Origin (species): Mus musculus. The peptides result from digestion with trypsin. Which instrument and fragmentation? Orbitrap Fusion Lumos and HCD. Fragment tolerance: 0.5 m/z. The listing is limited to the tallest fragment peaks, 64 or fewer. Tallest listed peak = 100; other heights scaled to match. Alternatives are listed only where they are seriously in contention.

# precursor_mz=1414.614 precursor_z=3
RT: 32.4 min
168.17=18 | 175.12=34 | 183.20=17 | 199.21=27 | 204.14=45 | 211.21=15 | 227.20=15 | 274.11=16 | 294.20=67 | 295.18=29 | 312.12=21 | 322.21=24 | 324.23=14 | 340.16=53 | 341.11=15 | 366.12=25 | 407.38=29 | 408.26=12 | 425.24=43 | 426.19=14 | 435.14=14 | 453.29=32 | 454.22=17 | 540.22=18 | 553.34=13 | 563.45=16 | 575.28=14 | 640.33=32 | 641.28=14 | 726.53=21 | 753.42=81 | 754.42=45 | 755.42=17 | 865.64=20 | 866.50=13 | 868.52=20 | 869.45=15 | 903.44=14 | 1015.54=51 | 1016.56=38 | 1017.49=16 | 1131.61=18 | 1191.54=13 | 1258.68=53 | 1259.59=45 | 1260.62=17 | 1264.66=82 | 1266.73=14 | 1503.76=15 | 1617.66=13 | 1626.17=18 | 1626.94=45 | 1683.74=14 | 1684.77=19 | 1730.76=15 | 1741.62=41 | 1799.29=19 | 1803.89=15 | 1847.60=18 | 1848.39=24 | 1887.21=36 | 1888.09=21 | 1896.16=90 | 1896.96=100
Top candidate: EPLLPPDDDTRDNVYYYDEEGGGEEDQDFDLSQLHR
How sure: strong
Alternative assignments: none
Molecular formula: C182H261N47O71 | Calculated mass: 4240.8257 Da | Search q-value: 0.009 | Taxon: Mus musculus
Assigned peaks:
  175.12 y1+
  312.12 y2+
  425.24 y3+
  553.34 y4+
  640.33 y5+
  753.42 y6+
  868.52 y7+
  1015.54 y8+
  1258.68 y10+
  1626.17 y27++
  227.20 b2+
  340.16 b3+
  453.29 b4+
  324.23 b6++
  294.20 y2-H2O+
  322.21 b3-H2O+
  426.19 y3+ isotope
  641.28 y5+ isotope
  754.42 y6+ isotope
  1016.56 y8+ isotope
  1259.59 y10+ isotope